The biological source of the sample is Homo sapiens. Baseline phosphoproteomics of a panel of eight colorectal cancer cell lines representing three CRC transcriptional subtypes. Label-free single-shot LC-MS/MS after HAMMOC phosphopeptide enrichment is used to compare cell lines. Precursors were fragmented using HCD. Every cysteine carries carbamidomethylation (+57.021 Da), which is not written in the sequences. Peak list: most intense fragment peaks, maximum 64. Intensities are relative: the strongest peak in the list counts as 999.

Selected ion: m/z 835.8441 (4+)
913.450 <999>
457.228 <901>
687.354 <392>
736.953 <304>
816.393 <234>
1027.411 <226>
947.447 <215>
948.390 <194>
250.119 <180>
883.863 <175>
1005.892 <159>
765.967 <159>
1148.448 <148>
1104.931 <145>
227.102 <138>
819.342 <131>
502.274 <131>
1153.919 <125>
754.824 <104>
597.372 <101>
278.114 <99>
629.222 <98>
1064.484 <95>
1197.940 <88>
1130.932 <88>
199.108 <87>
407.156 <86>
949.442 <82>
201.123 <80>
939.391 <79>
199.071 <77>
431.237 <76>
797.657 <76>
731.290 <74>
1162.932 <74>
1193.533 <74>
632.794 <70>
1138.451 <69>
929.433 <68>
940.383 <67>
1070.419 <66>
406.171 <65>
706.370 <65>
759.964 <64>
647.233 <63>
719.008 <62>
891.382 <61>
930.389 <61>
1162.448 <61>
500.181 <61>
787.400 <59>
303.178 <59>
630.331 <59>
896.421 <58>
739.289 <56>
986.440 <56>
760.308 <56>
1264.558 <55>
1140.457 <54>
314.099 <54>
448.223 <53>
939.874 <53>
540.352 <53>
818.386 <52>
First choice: HPSN[Deamidated]MMSKLSSEDEEEDEAEDDQSEASGKK, fair, 80% or HPSNMMSKLSSEDEEEDEAEDDQSEASGKK as its M+1 isotope, speculative, 10%
Either deamidation, or the instrument picked a heavier isotope.
Organism: Homo sapiens; Precursor neutral mass: 3339.347 Da
Fragment matches for the leading candidate: 706.370 (y7), 949.442 (y9 +DQ), 1064.484 (y10 +D), 1193.533 (y11 +E), 1264.558 (y12 +A), 632.794 (y12++), 754.824 (y14++ +DE), 819.342 (y15++ +E), 883.863 (y16++ +E), 948.390 (y17++ +E), 1005.892 (y18++ +D), 1070.419 (y19++ +E), 939.391 (y17-H2O++), 939.874 (y17-NH3++), 1104.931 (y20-H2O++), 1148.448 (y21-H2O++), 940.383 (y17-NH3++ 13C)